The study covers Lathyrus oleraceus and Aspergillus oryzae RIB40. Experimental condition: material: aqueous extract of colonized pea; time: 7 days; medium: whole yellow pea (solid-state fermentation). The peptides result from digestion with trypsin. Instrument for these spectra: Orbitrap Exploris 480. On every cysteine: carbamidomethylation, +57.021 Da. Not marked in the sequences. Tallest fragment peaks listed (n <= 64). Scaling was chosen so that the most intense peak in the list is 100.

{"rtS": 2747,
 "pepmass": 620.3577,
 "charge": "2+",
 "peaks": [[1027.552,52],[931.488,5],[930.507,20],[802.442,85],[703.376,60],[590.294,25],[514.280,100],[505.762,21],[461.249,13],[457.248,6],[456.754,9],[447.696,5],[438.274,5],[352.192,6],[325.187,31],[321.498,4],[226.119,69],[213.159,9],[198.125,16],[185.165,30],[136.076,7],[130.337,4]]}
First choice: VLPQVIEATNR
Match probability: 99%
Modifications: none
Chemical formula: C54H94N16O17
Error: +2.1 ppm
Bond coverage: 6 of 10
Species: Aspergillus oryzae
Neutral mass: 1238.701 Da
Annotation: 514.28 is y9++, 802.44 is y7, 226.12 is PQ internal, 703.38 is y6, 1027.55 is y9, 325.19 is PQV internal, 185.17 is a2, 590.29 is y5, 505.76 is y9-NH3++, 930.51 is y8, 198.13 is PQ-CO internal, 461.25 is y4, 213.16 is b2, 456.75 is y8-H2O++, 457.25 is y8-NH3++, 352.19 is y6++, 438.27 is b4